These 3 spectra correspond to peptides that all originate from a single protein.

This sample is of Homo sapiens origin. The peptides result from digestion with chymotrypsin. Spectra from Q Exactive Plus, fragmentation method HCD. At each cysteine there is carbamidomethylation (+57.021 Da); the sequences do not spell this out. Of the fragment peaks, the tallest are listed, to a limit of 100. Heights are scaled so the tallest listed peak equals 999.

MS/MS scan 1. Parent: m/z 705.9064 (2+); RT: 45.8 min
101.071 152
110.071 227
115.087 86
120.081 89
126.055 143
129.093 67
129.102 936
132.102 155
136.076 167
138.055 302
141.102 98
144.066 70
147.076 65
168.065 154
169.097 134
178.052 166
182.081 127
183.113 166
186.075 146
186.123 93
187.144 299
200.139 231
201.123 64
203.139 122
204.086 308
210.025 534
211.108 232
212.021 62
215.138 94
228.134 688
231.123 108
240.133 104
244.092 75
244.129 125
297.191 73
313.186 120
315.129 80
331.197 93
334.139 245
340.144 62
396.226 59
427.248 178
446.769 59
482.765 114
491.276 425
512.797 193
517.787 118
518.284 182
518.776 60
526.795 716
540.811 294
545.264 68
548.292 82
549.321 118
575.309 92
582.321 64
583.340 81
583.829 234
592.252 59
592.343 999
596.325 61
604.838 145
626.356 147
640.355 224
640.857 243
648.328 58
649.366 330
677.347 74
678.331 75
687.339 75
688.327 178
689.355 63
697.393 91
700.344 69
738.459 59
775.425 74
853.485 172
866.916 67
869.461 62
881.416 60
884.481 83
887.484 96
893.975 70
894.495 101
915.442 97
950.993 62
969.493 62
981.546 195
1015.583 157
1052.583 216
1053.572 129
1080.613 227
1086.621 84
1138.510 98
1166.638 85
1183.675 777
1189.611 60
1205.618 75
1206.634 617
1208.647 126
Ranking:
* INPAKRITADQAL: confident, 99%
Fragment annotation: 101.071 -> immonium Q, 132.102 -> y1, 200.139 -> a2, 203.139 -> y2, 211.108 -> b2-NH3, 228.134 -> b2, 297.191 -> a3, 313.186 -> y3-H2O, 315.129 -> int(ADQ), 331.197 -> y3, 396.226 -> b4, 540.811 -> b10++, 583.340 -> y11-H2O++, 583.829 -> y11-NH3++, 592.343 -> y11++, 596.325 -> b11-NH3++, 604.838 -> b11++, 640.355 -> b12++, 640.857 -> y12-NH3++, 649.366 -> y12++, 697.393 -> p-NH3++, 887.484 -> y8, 1015.583 -> y9, 1080.613 -> b10, 1086.621 -> y10, 1183.675 -> y11

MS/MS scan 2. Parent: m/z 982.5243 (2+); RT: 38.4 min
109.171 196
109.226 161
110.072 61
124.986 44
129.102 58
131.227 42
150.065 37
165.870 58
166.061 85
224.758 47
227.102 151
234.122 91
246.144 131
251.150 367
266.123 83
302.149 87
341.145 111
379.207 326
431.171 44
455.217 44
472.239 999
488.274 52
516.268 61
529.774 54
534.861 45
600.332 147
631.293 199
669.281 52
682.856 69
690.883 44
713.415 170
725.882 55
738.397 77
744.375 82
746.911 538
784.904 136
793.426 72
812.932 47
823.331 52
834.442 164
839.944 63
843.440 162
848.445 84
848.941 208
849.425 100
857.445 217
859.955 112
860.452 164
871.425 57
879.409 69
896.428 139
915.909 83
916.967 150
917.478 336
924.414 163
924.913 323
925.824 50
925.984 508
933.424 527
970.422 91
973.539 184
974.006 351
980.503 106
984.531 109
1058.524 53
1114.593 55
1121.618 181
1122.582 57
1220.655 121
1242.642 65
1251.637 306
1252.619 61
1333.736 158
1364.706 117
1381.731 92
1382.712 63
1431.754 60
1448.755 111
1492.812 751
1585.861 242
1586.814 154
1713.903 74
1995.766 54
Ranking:
* IHQHDIVHRDLKPENL: confident, 99%
Fragment annotation: 110.072 -> immonium H, 227.102 -> int(PE), 246.144 -> y2, 251.150 -> b2, 266.123 -> int(HQ), 341.145 -> int(PEN), 379.207 -> b3, 455.217 -> y4-NH3, 472.239 -> y4, 488.274 -> a4, 516.268 -> b4, 600.332 -> y5, 631.293 -> b5, 682.856 -> b11++, 713.415 -> y6, 738.397 -> b12-NH3++, 744.375 -> b6, 746.911 -> b12++, 784.904 -> y13-NH3++, 793.426 -> y13++, 843.440 -> b7, 848.445 -> y14-H2O++, 848.941 -> y14-NH3++, 857.445 -> y14++, 859.955 -> b14++, 860.452 -> b14++ 13C, 916.967 -> b15++, 917.478 -> y15-NH3++, 925.984 -> y15++, 974.006 -> p-NH3++, 980.503 -> b8, 984.531 -> y8, 1121.618 -> y9, 1220.655 -> y10, 1251.637 -> b10, 1333.736 -> y11, 1364.706 -> b11, 1431.754 -> y12-NH3, 1492.812 -> b12, 1585.861 -> y13, 1713.903 -> y14

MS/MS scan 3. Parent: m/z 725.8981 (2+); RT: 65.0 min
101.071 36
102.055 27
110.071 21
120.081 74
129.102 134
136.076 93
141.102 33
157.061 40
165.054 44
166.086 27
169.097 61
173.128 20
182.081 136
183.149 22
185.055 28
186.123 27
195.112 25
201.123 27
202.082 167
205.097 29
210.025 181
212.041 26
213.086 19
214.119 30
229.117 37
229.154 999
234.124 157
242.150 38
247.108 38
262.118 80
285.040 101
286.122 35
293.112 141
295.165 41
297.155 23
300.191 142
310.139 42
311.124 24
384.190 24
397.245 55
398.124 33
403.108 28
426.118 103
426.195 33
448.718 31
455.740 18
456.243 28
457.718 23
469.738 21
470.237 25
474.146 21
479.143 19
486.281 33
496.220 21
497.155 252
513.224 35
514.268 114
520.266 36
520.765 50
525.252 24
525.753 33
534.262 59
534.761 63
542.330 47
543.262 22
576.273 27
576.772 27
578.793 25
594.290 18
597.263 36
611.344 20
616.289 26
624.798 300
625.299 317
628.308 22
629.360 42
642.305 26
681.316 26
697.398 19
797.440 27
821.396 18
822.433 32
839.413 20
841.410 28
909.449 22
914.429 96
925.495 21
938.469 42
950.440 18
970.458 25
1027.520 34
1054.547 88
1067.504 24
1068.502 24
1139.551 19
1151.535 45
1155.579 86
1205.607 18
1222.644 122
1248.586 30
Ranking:
* KNSLVSPAQEPAPL: confident, 99%
Fragment annotation: 101.071 -> immonium Q, 102.055 -> immonium E, 229.154 -> y2, 297.155 -> int(PAQ), 300.191 -> y3, 384.190 -> int(SPAQ), 397.245 -> y4, 426.195 -> int(PAQE), 542.330 -> b5, 594.290 -> int(PAQEPA), 611.344 -> b6-H2O, 629.360 -> b6, 797.440 -> b8, 822.433 -> y8, 925.495 -> b9, 1054.547 -> b10, 1205.607 -> b12-NH3, 1222.644 -> b12

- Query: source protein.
  Calcium/calmodulin-dependent protein kinase type II subunit gamma (CAMK2G, Q13555).

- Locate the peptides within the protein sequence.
  IHQHDIVHRDLKPENL (127-142), INPAKRITADQAL (255-267), KNSLVSPAQEPAPL (347-360).

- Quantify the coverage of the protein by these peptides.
  The peptides include 43 of the 558 residues of the protein (8%).